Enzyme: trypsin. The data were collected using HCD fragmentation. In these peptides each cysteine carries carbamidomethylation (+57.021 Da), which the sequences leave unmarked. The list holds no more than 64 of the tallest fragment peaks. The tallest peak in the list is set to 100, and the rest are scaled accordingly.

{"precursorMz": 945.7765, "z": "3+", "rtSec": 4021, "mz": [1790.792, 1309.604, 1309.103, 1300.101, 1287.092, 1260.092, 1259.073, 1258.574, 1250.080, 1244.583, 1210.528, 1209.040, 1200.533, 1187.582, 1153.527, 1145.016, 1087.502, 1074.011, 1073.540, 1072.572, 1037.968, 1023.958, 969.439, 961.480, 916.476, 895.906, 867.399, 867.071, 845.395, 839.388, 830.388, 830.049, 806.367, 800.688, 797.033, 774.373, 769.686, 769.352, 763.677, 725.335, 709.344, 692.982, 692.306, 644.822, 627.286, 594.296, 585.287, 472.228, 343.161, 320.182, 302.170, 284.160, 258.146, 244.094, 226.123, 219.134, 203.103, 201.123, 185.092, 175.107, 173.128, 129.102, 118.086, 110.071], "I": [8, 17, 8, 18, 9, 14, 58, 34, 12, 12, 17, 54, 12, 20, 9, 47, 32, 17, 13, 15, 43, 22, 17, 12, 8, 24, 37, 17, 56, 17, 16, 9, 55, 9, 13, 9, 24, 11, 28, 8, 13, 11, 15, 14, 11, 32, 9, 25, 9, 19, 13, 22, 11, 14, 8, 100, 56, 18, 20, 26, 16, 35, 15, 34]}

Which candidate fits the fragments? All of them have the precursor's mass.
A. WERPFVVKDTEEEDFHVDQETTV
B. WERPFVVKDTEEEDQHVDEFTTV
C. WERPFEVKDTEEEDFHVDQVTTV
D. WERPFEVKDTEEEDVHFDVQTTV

C - WERPFEVKDTEEEDFHVDQVTTV. Count of matched b and y ions: 7 for A, 6 for B, 19 for C and 16 for D.

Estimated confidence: very strong
Matched peaks:
219.134  y2
1259.073  b20++ iso1
203.103  internal TT
845.395  b6
1209.040  b19++
1145.016  b18++
1037.968  b16++
1258.574  b20++
110.071  imm H
1087.502  b17++
594.296  b9++
175.107  internal TT-CO
472.228  b3
895.906  b14++
1187.582  b9
185.092  internal TT-H2O
320.182  y3
1300.101  b21-H2O++
201.123  y2-H2O
1309.604  b21++ iso1
969.439  b15++
118.086  y1
1072.572  b8
644.822  b10++
244.094  internal DQ
709.344  b11++
302.170  y3-H2O
1200.533  b19-NH3++
1250.080  b20-NH3++
343.161  internal VDQ
585.287  b9-H2O++
1790.792  b14
1309.103  b21++